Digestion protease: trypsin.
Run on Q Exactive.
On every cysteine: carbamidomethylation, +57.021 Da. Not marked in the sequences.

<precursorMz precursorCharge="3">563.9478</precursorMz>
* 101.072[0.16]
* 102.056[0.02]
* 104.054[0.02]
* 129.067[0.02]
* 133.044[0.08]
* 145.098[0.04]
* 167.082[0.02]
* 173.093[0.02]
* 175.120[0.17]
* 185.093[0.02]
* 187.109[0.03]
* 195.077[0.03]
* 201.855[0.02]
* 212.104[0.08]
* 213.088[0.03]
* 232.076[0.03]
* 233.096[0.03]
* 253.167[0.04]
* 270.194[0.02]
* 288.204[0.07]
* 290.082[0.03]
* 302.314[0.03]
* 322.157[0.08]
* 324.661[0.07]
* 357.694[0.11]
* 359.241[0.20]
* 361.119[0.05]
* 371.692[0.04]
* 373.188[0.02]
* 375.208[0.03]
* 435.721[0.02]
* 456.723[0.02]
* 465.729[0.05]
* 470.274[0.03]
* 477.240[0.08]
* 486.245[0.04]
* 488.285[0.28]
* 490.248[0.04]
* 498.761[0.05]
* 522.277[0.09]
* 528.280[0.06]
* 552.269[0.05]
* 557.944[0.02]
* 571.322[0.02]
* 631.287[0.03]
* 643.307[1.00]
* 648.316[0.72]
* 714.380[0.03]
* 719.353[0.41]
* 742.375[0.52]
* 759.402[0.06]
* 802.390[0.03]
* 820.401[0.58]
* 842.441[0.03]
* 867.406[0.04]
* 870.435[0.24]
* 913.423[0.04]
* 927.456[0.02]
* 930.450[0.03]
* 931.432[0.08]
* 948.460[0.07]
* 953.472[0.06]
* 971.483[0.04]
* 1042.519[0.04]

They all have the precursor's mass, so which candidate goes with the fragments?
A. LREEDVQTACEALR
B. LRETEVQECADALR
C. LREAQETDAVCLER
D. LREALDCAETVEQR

A: LREEDVQTACEALR.

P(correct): 99%
Peak assignments:
ion	m/z
y1	175.12
y2	288.20
y3	359.24
y4	488.29
y5	648.32
y5 2+	324.66
y6	719.35
y7	820.40
y8	948.46
b2	270.19
b4	528.28
b5	643.31
b5 2+	322.16
b6	742.38
b6 2+	371.69
b7	870.44
b7 2+	435.72
b8	971.48
b8 2+	486.25
b9	1042.52
y4-H2O	470.27
y5-NH3	631.29
y7-H2O	802.39
y8-H2O	930.45
y8-NH3	931.43
y8-H2O 2+	465.73
b2-NH3	253.17
b8-H2O	953.47
b8-H2O 2+	477.24
a6	714.38
a7	842.44
parent-H2O 3+	557.94
internal-TA-CO	145.10
internal-TA	173.09
internal-AC	232.08
internal-CE	290.08
internal-ACE	361.12
immonium Q	101.07
immonium E	102.06
immonium C(cam)	133.04